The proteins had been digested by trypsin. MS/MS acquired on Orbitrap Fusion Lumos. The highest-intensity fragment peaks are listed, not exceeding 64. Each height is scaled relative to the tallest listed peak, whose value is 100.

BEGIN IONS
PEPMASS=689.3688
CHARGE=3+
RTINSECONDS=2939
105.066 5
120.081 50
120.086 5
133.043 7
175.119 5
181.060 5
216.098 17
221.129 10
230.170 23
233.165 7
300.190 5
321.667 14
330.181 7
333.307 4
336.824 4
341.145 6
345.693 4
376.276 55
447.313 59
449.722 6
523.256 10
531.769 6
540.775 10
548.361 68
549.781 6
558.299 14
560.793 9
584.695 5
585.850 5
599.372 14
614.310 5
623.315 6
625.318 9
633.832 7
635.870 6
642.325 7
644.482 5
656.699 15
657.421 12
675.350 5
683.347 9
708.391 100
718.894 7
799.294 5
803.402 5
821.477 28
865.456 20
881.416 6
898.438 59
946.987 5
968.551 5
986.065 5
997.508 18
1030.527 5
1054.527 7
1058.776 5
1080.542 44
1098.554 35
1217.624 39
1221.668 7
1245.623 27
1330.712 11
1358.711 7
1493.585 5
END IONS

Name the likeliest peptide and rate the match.
SQSVRPGADVTFIC[+57.0215]TAK[+229.1629]
Confidence: 0.99

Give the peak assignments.
120.081 is immonium F, 133.043 is immonium C(cam), 216.098 is b2, 230.170 is whole tag, 341.145 is PGAD internal, 345.693 is y4-H2O++, 376.276 is y1, 447.313 is y2, 449.722 is b9++, 540.775 is b11-H2O++, 548.361 is y3, 549.781 is b11++, 558.299 is b5, 614.310 is b12-H2O++, 623.315 is b12++, 633.832 is y9-NH3++, 708.391 is y4, 821.477 is y5, 881.416 is b9-NH3, 898.438 is b9, 968.551 is y6, 997.508 is b10, 1080.542 is b11-H2O, 1098.554 is b11, 1217.624 is a12, 1245.623 is b12, 1330.712 is a13, 1358.711 is b13

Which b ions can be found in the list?
b2, b5, b9, b10, b11, b12 and b13.